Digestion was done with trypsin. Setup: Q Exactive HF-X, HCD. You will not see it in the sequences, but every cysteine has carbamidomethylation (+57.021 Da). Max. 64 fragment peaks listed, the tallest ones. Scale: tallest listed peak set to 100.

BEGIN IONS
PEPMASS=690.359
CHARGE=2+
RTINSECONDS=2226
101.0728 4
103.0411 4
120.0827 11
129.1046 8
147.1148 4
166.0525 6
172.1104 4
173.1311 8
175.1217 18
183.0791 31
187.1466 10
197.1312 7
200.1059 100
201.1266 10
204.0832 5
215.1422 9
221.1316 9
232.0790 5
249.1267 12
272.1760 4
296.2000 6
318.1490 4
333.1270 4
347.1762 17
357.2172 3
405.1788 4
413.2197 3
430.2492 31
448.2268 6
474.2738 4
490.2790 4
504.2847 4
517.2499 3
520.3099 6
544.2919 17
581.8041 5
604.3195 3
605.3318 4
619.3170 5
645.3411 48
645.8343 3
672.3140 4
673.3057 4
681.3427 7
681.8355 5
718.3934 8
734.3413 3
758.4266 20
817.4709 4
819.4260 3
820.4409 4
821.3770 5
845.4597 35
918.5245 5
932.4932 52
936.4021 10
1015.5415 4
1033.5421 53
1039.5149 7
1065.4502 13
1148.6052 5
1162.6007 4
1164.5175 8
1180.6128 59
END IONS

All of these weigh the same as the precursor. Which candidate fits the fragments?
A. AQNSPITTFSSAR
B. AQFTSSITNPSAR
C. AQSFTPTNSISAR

B

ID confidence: 0.99
Peaks accounted for:
- imm. Q, 101.07
- imm. F, 120.08
- a2, 172.11
- internal SI-CO, 173.13
- y1, 175.12
- b2-NH3, 183.08
- internal IT-CO, 187.15
- internal IT-H2O, 197.13
- b2, 200.11
- internal SI, 201.13
- internal IT, 215.14
- internal FT-CO, 221.13
- internal FT, 249.13
- b3, 347.18
- y4-NH3, 413.22
- y4, 430.25
- b4, 448.23
- b5-H2O, 517.25
- y5, 544.29
- y11-H2O^2+, 581.80
- y6, 645.34
- y12-H2O^2+, 645.83
- y7, 758.43
- y8, 845.46
- y9, 932.49
- y10, 1033.54
- y11-H2O, 1162.60
- y11, 1180.61